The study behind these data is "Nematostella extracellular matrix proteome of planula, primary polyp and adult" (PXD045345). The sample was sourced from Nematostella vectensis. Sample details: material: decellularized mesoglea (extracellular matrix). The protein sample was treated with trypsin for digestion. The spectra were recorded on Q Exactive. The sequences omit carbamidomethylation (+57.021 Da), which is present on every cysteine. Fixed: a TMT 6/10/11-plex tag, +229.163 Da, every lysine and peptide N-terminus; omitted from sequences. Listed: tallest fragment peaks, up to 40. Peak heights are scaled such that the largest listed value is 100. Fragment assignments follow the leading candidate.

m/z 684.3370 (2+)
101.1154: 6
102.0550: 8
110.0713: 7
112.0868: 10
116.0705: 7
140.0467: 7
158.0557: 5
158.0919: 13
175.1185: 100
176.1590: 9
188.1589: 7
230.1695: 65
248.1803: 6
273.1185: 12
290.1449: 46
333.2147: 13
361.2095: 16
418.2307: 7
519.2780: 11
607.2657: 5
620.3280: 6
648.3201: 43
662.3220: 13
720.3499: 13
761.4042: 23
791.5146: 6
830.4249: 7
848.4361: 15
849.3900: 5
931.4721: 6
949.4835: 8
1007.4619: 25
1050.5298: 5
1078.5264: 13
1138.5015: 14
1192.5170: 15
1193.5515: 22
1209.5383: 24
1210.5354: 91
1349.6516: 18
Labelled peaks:
  175.1185 y1 +R
  290.1449 y2 +D
  607.2657 y5 +STE
  720.3499 y6 +L
  849.3900 y7 +E
  1007.4619 y9 +GT
  361.2095 b1 +M
  418.2307 b2 +G
  519.2780 b3 +T
  648.3201 b4 +E
  761.4042 b5 +L
  848.4361 b6 +S
  949.4835 b7 +T
  1078.5264 b8 +E
  1193.5515 b9 +D
  158.0919 y1-NH3
  273.1185 y2-NH3
  830.4249 b6-H2O
  931.4721 b7-H2O
  333.2147 a1
  620.3280 a4
  1050.5298 a8
  102.0550 immonium E
  112.0868 immonium R-NH3
  230.1695 tag ion
Best hit: MGTELSTEDR
Confidence in the match: firm
Modified residues: only the fixed ones | Molecular formula: C52[13C]4H95N14[15N]O22S | Theoretical neutral mass: 1366.6601 Da | Mass error: -0.5 ppm | Bond coverage: 9 of 9 | Species: Nematostella vectensis | Order not fixed by the main ion series: none